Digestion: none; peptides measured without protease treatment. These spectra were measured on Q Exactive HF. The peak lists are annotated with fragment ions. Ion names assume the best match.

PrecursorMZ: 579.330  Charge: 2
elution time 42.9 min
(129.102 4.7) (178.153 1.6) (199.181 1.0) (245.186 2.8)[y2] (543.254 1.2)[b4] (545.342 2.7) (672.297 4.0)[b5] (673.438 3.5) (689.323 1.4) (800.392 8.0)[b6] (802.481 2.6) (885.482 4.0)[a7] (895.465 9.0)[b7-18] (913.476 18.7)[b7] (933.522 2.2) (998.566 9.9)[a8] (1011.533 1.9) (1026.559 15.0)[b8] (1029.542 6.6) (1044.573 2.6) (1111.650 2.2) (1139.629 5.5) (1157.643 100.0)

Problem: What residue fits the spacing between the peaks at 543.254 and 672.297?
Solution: The gap amounts to 129.043; the matching residue is glutamate (E) at residue mass 129.043.

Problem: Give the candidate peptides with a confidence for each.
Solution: REQEEKLLI
Confidence: 0.99

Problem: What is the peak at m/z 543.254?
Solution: Peak m/z 543.254 -> b4: the first 4 residues (REQE), charge 1+.

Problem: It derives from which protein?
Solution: Protein Hook homolog 2 (HOOK2, Q96ED9), residues 656 to 664.